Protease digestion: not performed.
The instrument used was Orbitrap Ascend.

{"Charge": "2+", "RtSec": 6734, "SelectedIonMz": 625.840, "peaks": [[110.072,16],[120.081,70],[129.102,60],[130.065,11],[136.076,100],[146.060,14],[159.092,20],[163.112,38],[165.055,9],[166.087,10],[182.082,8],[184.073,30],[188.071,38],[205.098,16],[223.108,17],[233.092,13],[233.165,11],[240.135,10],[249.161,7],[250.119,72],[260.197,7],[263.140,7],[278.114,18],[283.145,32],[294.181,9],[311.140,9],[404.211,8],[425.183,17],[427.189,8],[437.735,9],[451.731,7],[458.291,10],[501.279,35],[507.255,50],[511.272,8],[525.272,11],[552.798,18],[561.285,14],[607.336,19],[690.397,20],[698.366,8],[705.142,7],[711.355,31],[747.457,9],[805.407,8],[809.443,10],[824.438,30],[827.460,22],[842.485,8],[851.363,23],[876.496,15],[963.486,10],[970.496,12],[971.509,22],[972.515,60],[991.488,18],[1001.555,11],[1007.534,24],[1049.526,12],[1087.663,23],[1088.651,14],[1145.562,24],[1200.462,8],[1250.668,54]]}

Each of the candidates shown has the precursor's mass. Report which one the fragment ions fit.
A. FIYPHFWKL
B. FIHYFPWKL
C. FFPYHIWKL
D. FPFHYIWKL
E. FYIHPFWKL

E

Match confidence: confident
Identified fragments:
110.072,Imm-H
120.081,Imm-F
136.076,Imm-Y
159.092,Imm-W
260.197,y2
283.145,a2
311.140,b2
511.272,internal YIHP
561.285,b4
690.397,y5
805.407,b6
827.460,y6
963.486,a7
991.488,b7